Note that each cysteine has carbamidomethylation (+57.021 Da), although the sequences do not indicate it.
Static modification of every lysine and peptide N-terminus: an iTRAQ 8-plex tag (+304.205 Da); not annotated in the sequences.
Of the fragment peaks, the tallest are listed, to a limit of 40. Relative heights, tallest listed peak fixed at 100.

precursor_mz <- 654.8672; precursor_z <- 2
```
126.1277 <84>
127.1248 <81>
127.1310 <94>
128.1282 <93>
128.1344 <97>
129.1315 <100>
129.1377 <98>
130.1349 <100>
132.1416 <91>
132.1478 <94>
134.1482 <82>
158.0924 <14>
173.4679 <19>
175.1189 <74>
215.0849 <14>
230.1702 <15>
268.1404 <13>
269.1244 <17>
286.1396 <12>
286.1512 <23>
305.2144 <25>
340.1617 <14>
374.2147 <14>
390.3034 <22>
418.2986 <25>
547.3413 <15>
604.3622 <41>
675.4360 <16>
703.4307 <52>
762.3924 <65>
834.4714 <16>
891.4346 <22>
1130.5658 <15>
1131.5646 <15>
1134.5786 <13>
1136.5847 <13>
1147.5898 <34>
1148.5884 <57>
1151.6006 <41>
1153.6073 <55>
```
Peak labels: 175.12 = y1 +R | 374.21 = y3 +AQ | 762.39 = y7 | 891.43 = y8 +E | 418.30 = b1 +I | 547.34 = b2 +E | 604.36 = b3 +G | 703.43 = b4 +V | 834.47 = b5 +M | 158.09 = y1-NH3 | 286.15 = y2-NH3 | 390.30 = a1 | 675.44 = a4 | 286.14 = internal EGV | 305.21 = cleaved tag
Possible peptides:
- IEGVMTAQR 99%
Elemental formula: C48[13C]7H97N16[15N]O17S; Theoretical neutral mass: 1307.7174 Da; Precursor error: +1.8 ppm; Backbone bonds with an ion: 7 of 8; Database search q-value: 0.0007

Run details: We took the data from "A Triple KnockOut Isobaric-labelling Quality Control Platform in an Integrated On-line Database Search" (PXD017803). Organism of origin: Saccharomyces cerevisiae. Digest: trypsin. Fragmentation technique: HCD.